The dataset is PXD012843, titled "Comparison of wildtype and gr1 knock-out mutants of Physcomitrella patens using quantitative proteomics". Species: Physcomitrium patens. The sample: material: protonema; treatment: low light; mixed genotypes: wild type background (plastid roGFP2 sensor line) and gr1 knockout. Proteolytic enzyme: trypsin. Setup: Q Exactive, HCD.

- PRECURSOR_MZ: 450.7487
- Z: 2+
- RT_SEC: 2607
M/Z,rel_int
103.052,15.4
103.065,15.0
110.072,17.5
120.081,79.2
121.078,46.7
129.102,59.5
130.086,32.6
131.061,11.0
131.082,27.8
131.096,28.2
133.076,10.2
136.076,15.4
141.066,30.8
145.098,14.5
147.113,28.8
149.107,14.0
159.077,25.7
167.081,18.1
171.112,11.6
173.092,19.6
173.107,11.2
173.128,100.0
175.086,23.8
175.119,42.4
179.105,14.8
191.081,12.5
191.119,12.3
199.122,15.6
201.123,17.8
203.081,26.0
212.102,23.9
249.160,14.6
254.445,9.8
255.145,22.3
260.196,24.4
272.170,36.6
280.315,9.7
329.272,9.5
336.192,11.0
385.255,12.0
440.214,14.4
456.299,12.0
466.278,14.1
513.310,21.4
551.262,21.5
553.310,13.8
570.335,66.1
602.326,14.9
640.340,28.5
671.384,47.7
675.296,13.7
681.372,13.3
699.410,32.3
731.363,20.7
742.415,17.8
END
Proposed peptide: GTATGGALPR (99%)
Mods: none; Precursor mass error: +0.4 ppm; Share of listed intensity explained: 31%; Cleavages seen: 8 of 9; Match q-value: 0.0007; Measured neutral mass: 899.483 Da; Order not fixed by the main ion series: G1-T2
Annotated peaks: 131.082 a2; 141.066 b2-H2O; 159.077 b2; 175.119 y1; 212.102 b3-H2O; 255.145 y2-NH3; 272.170 y2; 336.192 y7^2; 385.255 y3; 456.299 y4; 513.310 y5; 553.310 y6-NH3; 570.335 y6; 671.384 y7; 742.415 y8